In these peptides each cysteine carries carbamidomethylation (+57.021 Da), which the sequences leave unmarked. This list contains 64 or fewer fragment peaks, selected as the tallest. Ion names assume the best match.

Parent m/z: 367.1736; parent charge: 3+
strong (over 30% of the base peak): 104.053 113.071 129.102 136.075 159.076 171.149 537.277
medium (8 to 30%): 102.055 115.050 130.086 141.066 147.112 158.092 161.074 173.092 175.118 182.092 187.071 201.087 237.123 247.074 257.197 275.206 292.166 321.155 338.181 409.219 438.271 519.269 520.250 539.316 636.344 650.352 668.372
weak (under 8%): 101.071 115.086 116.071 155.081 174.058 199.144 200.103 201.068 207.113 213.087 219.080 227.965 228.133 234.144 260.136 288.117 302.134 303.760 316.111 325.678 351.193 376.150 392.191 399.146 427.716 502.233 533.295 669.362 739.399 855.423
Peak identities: y1 (147.11), y2 (275.21), y3 (438.27), y4 (539.32), y6 (739.40), y7++ (427.72), b2 (115.05), y1-H2O (129.10), y1-NH3 (130.09), y2-H2O (257.20), y5-H2O (650.35), y5-H2O++ (325.68), internal AET (302.13), internal DAE (316.11), imm E (102.06), imm M (104.05), imm Y (136.08)
Proposed sequence: GGMDAETYKK
How sure: 99%
Alternative assignments: none
Modified residues: none
Theoretical neutral mass: 1098.5016 Da
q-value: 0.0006
Precursor neutral mass: 1098.499 Da
Stretches of unproven order: A5-E6

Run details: The sample was taken from Drosophila melanogaster. The sample: extract: affinity pull-down. Digestion of the proteins employed trypsin. The peptide ions were fragmented by HCD; the mass spectrometer was Q Exactive.